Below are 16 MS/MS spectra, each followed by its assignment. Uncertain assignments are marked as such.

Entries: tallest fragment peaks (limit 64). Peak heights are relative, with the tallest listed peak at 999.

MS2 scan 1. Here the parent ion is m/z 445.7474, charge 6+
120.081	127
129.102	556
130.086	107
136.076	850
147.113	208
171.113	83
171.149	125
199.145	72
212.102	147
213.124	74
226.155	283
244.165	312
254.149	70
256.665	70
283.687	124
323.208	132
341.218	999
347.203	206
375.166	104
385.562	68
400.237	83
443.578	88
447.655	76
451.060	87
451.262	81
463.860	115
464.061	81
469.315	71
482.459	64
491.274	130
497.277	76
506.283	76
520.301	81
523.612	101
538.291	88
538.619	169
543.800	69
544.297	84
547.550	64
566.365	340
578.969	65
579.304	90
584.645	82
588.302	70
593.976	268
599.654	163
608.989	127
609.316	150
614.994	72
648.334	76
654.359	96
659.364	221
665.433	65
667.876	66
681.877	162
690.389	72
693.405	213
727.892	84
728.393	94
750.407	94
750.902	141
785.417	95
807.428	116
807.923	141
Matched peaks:
147.113,y1
244.165,y2
341.218,y3
171.113,y3^2
469.315,y4
566.365,y5
283.687,y5^2
665.433,y6
520.301,y9^2
347.203,y9^3
690.389,b10^2
506.283,b11^3
544.297,b12^3
129.102,y1-H2O
130.086,y1-NH3
226.155,y2-H2O
323.208,y3-H2O
543.800,b8-NH3^2
681.877,b10-NH3^2
750.407,b11-NH3^2
807.428,b12-NH3^2
212.102,int NP
375.166,int PNY
136.076,immonium Y
750.902,b11-NH3^2 M+1
807.923,b12-NH3^2 M+1
Candidates, best first:
#1 (cam)-QLLRRHQNLYHNPNYVPKPPK: 25%
#2 QLLRRH(cam)QNLYHNPNYVPKPPK: 5%
The fragments leave the site open.

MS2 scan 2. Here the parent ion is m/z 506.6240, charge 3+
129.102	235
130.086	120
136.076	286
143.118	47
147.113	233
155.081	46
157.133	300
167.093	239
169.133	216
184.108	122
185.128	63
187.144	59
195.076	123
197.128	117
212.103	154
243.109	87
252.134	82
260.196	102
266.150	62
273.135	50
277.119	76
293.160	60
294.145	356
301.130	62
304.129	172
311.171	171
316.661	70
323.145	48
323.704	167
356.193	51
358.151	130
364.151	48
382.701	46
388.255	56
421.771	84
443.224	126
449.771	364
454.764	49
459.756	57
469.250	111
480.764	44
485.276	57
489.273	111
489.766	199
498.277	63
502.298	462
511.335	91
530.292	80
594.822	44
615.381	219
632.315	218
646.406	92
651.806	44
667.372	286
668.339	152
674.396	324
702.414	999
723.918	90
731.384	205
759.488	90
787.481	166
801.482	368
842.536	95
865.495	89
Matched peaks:
147.113,y1
469.250,y3
632.315,y4
316.661,y4^2
731.384,y5
667.372,y10^2
723.918,y11^2
185.128,b2
511.335,b5
674.396,b6
787.481,b7
129.102,y1-H2O
130.086,y1-NH3
157.133,a2
646.406,a6
759.488,a7
136.076,immonium Y
Candidates, best first:
#1 AIARVYIVYH(cam)QK: 75%

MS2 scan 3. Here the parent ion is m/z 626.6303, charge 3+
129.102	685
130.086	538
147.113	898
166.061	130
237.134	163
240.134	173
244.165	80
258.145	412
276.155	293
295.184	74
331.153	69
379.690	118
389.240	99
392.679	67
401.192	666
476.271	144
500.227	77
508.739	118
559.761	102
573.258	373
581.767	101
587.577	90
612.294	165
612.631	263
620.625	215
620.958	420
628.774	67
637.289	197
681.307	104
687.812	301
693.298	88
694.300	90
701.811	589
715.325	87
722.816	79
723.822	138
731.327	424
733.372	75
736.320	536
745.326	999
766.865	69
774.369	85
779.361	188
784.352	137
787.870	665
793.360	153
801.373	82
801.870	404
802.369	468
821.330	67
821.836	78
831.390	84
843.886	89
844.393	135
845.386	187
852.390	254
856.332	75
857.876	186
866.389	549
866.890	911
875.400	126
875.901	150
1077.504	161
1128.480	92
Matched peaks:
147.113,y1
276.155,y2
389.240,y3
476.271,y4
733.372,y6
1077.504,y9
774.369,y13^2
331.153,b2
801.373,b6
401.192,b6^2
508.739,b8^2
573.258,b9^2
637.289,b10^2
701.811,b11^2
745.326,b12^2
801.870,b13^2
866.389,b14^2
129.102,y1-H2O
130.086,y1-NH3
258.145,y2-H2O
845.386,y7-NH3
784.352,b6-NH3
392.679,b6-NH3^2
500.227,b8-NH3^2
1128.480,b9-NH3
628.774,b10-NH3^2
693.298,b11-NH3^2
736.320,b12-H2O^2
793.360,b13-NH3^2
857.876,b14-NH3^2
620.625,parent-H2O^3
620.958,parent-NH3^3
802.369,b13^2 M+1
866.890,b14^2 M+1
Candidates, best first:
#1 (carb)-MRQRADSQEQESLEK: 70%

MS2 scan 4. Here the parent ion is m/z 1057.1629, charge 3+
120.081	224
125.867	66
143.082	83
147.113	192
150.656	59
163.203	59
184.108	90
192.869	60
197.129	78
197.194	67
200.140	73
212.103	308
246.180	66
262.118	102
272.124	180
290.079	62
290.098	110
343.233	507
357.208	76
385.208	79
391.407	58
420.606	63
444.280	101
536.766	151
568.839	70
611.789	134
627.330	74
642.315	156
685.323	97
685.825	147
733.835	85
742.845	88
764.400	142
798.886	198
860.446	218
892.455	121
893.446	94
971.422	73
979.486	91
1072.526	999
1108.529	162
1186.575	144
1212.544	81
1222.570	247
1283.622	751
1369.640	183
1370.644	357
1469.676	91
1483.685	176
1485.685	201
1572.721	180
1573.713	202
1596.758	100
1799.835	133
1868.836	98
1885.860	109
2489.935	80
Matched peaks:
147.113,y1
246.180,y2
343.233,y3
444.280,y4
860.446,y8
1072.526,y10
536.766,y10^2
1186.575,y11
1283.622,y12
642.315,y12^2
1370.644,y13
685.825,y13^2
1485.685,y14
1572.721,y15
1799.835,y17
143.082,b2
272.124,b3
385.208,b4
627.330,b6
764.400,b7
892.455,b8
979.486,b9
1108.529,b10
1222.570,b11
611.789,b11^2
1369.640,b12
685.323,b12^2
1483.685,b13
1596.758,b14
798.886,b14^2
1885.860,b17
733.835,b13-NH3^2
1868.836,b17-NH3
184.108,int PN-CO
197.129,int PV
212.103,int PN
262.118,int NF
290.098,int SDS
120.081,immonium F
1573.713,y15 M+1
Candidates, best first:
#1 AAELLEHQSENFNLSDSPNPDSQNSTPVK isolated at M+1: 99%
Monoisotopic mass: 3167.4643 Da
Share of listed intensity explained: 86%
Organism: Trichoplusia ni

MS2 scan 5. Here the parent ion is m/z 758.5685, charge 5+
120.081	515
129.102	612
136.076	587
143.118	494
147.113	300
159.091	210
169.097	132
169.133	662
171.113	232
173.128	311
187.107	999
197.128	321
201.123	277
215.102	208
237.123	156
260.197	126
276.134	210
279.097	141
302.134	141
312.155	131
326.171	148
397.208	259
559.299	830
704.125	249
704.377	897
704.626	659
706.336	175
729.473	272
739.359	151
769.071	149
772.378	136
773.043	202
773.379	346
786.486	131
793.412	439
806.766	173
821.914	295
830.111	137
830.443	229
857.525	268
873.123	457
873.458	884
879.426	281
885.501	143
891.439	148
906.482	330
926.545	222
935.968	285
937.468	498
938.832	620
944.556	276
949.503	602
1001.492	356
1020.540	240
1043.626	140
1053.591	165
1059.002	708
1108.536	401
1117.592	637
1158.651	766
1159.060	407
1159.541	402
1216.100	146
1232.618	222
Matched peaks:
147.113,y1
772.378,y12^2
821.914,y13^2
879.426,y14^2
935.968,y15^2
1001.492,y16^2
1059.002,y17^2
706.336,y17^3
1108.536,y18^2
739.359,y18^3
1159.060,y19^2
773.043,y19^3
171.113,b2
891.439,b8
129.102,y1-H2O
143.118,a2
120.081,immonium F
136.076,immonium Y
773.379,y19^3 M+1
Candidates, best first:
#1 AVFQSMNLSTYDLTVDMLDVHADRNTFHRFDK isolated at M+2: 90%
Monoisotopic mass: 3785.7930 Da
Share of listed intensity explained: 30%

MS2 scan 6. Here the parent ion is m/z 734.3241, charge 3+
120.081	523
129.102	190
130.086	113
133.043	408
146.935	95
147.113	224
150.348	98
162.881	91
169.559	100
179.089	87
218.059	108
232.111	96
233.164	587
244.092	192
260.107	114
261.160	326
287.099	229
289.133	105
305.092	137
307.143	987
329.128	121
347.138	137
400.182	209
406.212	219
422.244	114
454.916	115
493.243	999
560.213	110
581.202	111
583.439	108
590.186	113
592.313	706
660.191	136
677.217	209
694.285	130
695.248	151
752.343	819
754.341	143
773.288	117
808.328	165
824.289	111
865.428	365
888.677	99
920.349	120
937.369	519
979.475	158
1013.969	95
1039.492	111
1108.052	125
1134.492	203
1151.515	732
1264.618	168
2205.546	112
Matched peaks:
147.113,y1
307.143,y2
406.212,y3
493.243,y4
592.313,y5
752.343,y6
865.428,y7
979.475,y8
1151.515,y10
754.341,y13^2
261.160,b2
694.285,b6
808.328,b7
937.369,b8
129.102,y1-H2O
130.086,y1-NH3
289.133,y2-H2O
1134.492,y10-NH3
920.349,b8-NH3
233.164,a2
218.059,int GC(cam)
232.111,int C(cam)V-CO
244.092,int EN
260.107,int C(cam)V
287.099,int N(deam)GN
305.092,int SGC(cam)
329.128,int C(cam)VS-H2O
347.138,int C(cam)VS
400.182,int LN(deam)GN
120.081,immonium F
133.043,immonium C(cam)
Candidates, best first:
#1 IFSGC(cam)ENELN(deam)GNLC(cam)VSVC(cam)K: 85%
#2 IFSGC(cam)ENELNGN(deam)LC(cam)VSVC(cam)K: 5%
The fragments leave the site open.
Monoisotopic mass: 2199.9599 Da
Share of listed intensity explained: 80%
Organism: Trichoplusia ni

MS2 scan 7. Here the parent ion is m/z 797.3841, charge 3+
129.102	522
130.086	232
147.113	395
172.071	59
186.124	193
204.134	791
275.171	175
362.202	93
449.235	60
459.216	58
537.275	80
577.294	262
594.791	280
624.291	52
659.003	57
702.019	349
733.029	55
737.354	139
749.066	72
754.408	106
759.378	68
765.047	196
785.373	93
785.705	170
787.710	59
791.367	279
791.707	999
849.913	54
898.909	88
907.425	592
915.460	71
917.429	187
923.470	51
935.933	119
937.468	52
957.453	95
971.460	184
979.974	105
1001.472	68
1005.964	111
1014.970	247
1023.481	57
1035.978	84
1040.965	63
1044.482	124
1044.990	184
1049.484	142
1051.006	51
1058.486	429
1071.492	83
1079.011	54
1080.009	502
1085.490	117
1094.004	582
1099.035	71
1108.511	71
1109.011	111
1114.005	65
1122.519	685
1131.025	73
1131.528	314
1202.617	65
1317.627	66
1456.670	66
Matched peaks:
147.113,y1
204.134,y2
275.171,y3
362.202,y4
449.235,y5
577.294,y7
917.429,y10
459.216,y10^2
537.275,y11^2
702.019,y20^3
172.071,b2
737.354,b13^2
849.913,b15^2
907.425,b16^2
935.933,b17^2
971.460,b18^2
1014.970,b19^2
1058.486,b20^2
1094.004,b21^2
1122.519,b22^2
129.102,y1-H2O
130.086,y1-NH3
186.124,y2-H2O
1456.670,b13-NH3
898.909,b16-NH3^2
1005.964,b19-H2O^2
1049.484,b20-H2O^2
1085.490,b21-NH3^2
1114.005,b22-NH3^2
791.707,parent-NH3^3
Candidates, best first:
#1 NGDEEERFAAVVRPQDGASSAGK: 99%
Monoisotopic mass: 2389.1258 Da
Share of listed intensity explained: 67%
Organism: Trichoplusia ni

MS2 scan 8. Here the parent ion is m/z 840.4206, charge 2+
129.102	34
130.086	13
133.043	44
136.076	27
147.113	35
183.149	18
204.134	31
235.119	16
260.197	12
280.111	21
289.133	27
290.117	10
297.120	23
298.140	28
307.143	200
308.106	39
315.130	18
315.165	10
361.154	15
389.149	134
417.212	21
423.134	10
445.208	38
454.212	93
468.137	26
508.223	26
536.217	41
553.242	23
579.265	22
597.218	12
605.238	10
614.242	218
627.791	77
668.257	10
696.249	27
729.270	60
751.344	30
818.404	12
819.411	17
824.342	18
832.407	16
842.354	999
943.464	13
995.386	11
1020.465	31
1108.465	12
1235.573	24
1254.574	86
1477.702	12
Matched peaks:
147.113,y1
204.134,y2
129.102,y1-H2O
130.086,y1-NH3
315.165,y3-H2O
136.076,immonium Y
Candidates, best first:
#1 (carb)-VRALEESNYELEGK: 30%

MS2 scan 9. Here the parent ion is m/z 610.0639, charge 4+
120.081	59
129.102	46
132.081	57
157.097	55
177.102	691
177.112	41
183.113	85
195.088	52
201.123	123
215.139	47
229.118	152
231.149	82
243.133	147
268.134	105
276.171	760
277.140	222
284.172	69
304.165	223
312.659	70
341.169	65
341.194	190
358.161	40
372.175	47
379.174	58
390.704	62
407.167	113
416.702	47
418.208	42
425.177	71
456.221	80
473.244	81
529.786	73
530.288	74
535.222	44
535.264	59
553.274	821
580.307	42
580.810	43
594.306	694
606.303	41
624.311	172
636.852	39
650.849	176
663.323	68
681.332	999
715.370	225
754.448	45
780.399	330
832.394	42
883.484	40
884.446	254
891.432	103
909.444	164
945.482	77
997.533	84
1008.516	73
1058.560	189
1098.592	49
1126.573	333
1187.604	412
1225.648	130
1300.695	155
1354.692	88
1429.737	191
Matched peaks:
284.172,y2
341.194,y3
456.221,y4
553.274,y5
277.140,y5^2
624.311,y6
312.659,y6^2
681.332,y7
341.169,y7^2
780.399,y8
390.704,y8^2
909.444,y9
1008.516,y10
304.165,b2
418.208,b3
832.394,b6
416.702,b6^2
945.482,b7
473.244,b7^2
1058.560,b8
529.786,b8^2
1187.604,b9
594.306,b9^2
1300.695,b10
650.849,b10^2
1429.737,b11
715.370,b11^2
129.102,y1-H2O
535.264,y5-H2O
268.134,y5-H2O^2
606.303,y6-H2O
663.323,y7-H2O
891.432,y9-H2O
177.102,a1
276.171,a2
157.097,int VG
195.088,int GH
201.123,int EV-CO
215.139,int LE-CO
229.118,int EV
243.133,int LE
358.161,int EVE
372.175,int EIE
407.167,int PDGH
120.081,immonium F
530.288,b8^2 M+1
Candidates, best first:
#1 (cam)-FVNEERLLEIEVEVGAPDGHK: 70%

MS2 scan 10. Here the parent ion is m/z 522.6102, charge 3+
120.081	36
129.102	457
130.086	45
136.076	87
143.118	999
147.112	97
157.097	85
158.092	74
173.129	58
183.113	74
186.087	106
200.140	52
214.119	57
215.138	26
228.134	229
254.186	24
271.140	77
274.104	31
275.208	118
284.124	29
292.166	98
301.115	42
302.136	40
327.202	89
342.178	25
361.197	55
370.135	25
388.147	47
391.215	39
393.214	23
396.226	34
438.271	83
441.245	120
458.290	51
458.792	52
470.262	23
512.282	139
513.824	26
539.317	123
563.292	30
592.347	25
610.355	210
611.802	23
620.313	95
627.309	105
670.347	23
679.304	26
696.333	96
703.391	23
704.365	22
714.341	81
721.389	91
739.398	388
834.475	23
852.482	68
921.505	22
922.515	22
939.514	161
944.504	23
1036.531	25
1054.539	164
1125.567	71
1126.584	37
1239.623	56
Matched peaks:
147.112,y1
275.208,y2
438.271,y3
539.317,y4
610.355,y5
739.398,y6
852.482,y7
939.514,y8
470.262,y8^2
1054.539,y9
1125.567,y10
563.292,y10^2
1239.623,y11
620.313,y11^2
228.134,b2
327.202,b3
441.245,b4
512.282,b5
627.309,b6
714.341,b7
129.102,y1-H2O
130.086,y1-NH3
592.347,y5-H2O
721.389,y6-H2O
361.197,y6-H2O^2
834.475,y7-H2O
921.505,y8-H2O
1036.531,y9-H2O
611.802,y11-NH3^2
696.333,b7-H2O
143.118,a1
200.140,a2
157.097,int GV
158.092,int NA-CO
186.087,int NA
214.119,int VN
271.140,int GVN
274.104,int ADS
284.124,int EAT-H2O
292.166,int YK
301.115,int NAD
302.136,int EAT
342.178,int GVNA
388.147,int NADS
393.214,int TYK
136.076,immonium Y
922.515,y8-H2O M+1
Candidates, best first:
#1 (cam)-LGVNADSIEATYKK: 75%

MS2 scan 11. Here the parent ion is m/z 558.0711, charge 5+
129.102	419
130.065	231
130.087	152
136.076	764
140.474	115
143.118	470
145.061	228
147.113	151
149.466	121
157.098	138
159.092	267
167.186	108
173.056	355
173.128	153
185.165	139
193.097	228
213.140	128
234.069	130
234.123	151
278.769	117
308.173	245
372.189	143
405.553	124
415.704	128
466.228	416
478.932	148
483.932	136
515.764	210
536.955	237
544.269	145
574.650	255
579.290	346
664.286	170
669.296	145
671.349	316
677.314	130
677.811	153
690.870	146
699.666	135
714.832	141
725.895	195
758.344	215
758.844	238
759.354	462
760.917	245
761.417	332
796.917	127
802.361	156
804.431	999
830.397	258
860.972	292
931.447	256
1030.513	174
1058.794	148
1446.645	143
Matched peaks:
147.113,y1
372.189,y7^2
830.397,y8
415.704,y8^2
931.447,y9
466.228,y9^2
1030.513,y10
515.764,y10^2
308.173,b2
579.290,b5
758.344,b12^2
129.102,y1-H2O
130.087,y1-NH3
143.118,a1
664.286,int PHHEY
136.076,immonium Y
159.092,immonium W
758.844,b12^2 M+1
Candidates, best first:
#1 (cam)-IHGVDWSPHHEYQLVTSSHDGSIK: 25%
#2 IH(cam)GVDWSPHHEYQLVTSSHDGSIK: 10%
The fragments leave the site open.

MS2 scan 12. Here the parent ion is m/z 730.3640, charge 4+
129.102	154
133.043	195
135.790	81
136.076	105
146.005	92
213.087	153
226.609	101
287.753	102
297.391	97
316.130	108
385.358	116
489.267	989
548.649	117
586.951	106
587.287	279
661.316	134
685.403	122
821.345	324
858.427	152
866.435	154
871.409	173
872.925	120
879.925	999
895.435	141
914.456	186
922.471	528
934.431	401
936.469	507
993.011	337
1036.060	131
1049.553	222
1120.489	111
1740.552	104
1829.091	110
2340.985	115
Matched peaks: nothing assigned
Candidates, best first: none found

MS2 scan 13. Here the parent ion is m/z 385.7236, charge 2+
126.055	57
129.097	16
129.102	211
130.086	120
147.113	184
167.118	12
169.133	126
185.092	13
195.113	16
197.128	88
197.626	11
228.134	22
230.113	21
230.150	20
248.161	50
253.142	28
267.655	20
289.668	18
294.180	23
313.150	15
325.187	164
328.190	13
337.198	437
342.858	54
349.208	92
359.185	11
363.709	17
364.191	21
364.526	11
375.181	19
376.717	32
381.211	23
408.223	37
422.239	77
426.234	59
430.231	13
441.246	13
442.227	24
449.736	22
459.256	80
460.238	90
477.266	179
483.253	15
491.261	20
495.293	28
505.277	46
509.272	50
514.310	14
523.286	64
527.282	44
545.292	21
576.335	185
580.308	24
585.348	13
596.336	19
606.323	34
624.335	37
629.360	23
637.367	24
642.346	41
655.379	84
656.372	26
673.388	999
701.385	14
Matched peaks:
147.113,y1
248.161,y2
349.208,y3
477.266,y4
576.335,y5
673.388,y6
337.198,y6^2
195.113,b2
294.180,b3
422.239,b4
523.286,b5
624.335,b6
129.102,y1-H2O
130.086,y1-NH3
230.150,y2-H2O
459.256,y4-H2O
460.238,y4-NH3
655.379,y6-H2O
328.190,y6-H2O^2
505.277,b5-H2O
606.323,b6-H2O
167.118,a2
495.293,a5
596.336,a6
376.717,parent-H2O^2
169.133,int PV-CO
197.128,int PV
228.134,int VQ
230.113,int QT
325.187,int PVQ
426.234,int PVQT
430.231,int VQTT
527.282,int PVQTT
Candidates, best first:
#1 PPVQTTK: 99%
Monoisotopic mass: 769.4334 Da
Share of listed intensity explained: 84%
Organism: Trichoplusia ni

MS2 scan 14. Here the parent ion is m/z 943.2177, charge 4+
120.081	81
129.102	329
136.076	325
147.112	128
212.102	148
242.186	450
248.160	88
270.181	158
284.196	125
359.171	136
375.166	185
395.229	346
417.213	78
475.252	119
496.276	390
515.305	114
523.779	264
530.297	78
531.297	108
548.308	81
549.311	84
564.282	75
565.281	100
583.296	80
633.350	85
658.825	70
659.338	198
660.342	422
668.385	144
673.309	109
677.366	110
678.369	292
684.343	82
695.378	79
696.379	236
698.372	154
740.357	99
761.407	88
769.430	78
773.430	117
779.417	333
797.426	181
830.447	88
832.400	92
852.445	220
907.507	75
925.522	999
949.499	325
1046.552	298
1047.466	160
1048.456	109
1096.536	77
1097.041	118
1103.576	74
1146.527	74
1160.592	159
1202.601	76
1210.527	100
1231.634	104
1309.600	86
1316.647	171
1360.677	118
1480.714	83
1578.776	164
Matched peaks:
147.112,y1
698.372,y6
852.445,y8
949.499,y9
475.252,y9^2
1046.552,y10
523.779,y10^2
1103.576,y11
1160.592,y12
1231.634,y13
1360.677,y14
1096.536,y21^2
270.181,b2
779.417,b6
1202.601,b9
1316.647,b10
658.825,b10^2
740.357,b11^2
1578.776,b12
761.407,b6-H2O
129.102,a1
242.186,a2
212.102,int PN
359.171,int PNF
375.166,int PYN
673.309,int PQHFY
120.081,immonium F
136.076,immonium Y
1097.041,y21^2 M+1
Candidates, best first:
#1 (cam)-VLPQHFYPYNYVPNFPYNVEAGGPPPGPPLEDK: 30%

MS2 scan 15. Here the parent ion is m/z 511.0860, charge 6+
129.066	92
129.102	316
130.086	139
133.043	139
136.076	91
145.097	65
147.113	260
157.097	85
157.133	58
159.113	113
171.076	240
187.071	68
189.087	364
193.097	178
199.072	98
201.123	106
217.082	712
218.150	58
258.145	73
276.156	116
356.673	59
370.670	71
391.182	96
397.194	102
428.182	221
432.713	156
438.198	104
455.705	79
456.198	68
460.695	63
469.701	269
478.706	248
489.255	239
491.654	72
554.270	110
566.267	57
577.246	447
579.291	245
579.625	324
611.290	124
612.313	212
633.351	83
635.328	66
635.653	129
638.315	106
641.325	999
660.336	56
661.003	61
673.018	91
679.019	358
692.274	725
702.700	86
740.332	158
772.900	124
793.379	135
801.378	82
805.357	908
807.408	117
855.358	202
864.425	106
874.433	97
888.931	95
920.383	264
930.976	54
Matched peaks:
147.113,y1
218.150,y2
579.291,y14^3
612.313,y15^3
641.325,y16^3
679.019,y17^3
702.700,y18^3
554.270,b5
611.290,b6
740.332,b7
370.670,b7^2
855.358,b8
428.182,b8^2
478.706,b9^2
129.102,y1-H2O
130.086,y1-NH3
201.123,y2-NH3
469.701,b9-H2O^2
133.043,immonium C(cam)
579.625,y14^3 M+1
Candidates, best first:
#1 (cam)-GPRGEGEDTALSVSHRPHRC(cam)TVLNC(cam)AK: 35%

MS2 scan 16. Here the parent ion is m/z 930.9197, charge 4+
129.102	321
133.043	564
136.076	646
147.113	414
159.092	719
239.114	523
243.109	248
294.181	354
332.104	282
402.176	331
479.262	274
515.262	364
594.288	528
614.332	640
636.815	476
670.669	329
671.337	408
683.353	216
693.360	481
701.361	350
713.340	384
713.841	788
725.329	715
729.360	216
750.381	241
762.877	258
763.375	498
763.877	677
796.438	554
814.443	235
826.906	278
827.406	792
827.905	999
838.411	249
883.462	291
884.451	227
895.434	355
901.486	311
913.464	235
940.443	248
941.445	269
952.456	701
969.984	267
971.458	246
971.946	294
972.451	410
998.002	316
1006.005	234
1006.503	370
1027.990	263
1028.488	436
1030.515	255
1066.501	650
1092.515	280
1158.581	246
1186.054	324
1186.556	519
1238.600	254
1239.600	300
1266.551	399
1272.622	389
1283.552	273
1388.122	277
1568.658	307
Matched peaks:
147.113,y1
294.181,y2
479.262,y4
594.288,y5
725.329,y6
838.411,y7
895.434,y8
952.456,y9
1066.501,y10
1283.552,y12
1568.658,y15
239.114,b2
402.176,b3
515.262,b4
614.332,b5
701.361,b6
814.443,b7
901.486,b8
1030.515,b9
1158.581,b10
1272.622,b11
636.815,b11^2
693.360,b12^2
129.102,y1-H2O
683.353,b6-H2O
796.438,b7-H2O
883.462,b8-H2O
243.109,int QN
332.104,int NGC(cam)
133.043,immonium C(cam)
136.076,immonium Y
Candidates, best first:
#1 THYLVSLSEQNLVDC(cam)SAAYGNNGC(cam)NGGLMDNAFK isolated at M+1: 95%
Monoisotopic mass: 3718.6450 Da
Share of listed intensity explained: 50%
Organism: Trichoplusia ni

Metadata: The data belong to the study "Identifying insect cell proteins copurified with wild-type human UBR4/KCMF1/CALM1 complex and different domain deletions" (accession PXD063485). Sampled organism(s): Trichoplusia ni. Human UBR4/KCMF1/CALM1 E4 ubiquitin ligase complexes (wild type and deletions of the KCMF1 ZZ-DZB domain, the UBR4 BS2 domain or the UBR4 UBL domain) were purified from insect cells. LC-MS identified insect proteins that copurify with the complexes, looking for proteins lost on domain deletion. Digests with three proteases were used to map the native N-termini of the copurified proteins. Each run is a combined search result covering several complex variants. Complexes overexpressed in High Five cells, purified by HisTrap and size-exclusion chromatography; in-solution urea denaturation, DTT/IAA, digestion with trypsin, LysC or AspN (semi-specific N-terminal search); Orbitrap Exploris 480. The digestion used trypsin. Fragmentation by HCD; spectra measured on Orbitrap Exploris 480.